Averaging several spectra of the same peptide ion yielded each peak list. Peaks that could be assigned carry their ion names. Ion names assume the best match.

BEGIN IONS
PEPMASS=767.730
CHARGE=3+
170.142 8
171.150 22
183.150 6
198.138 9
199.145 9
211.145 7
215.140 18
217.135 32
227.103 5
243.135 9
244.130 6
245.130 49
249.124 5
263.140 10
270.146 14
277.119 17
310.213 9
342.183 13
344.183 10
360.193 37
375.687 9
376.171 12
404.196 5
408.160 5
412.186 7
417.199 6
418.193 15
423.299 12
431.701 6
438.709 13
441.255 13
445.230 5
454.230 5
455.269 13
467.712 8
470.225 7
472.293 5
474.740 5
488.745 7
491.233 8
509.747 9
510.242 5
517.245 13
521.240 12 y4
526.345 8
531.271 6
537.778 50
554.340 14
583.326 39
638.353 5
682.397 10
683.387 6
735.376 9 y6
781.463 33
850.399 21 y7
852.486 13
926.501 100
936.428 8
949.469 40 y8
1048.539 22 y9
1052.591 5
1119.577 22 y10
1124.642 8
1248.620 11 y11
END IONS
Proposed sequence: Q[Gln->pyro-Glu]ALGKERSSLEAVVDTLDQMK
Chance of being right: 0.90
Lower-ranked matches: n/a
Modifications: cyclisation to pyroglutamate on Q1 | Calculated monoisotopic mass: 2300.1682 Da | Bonds covered: 7 of 20 | Taxon: Escherichia coli | Residues whose order the peaks leave open: Q1-L10, T16-L17, D18-K21

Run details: The sample comes from Escherichia coli. Tandem mass spectra were obtained by HCD.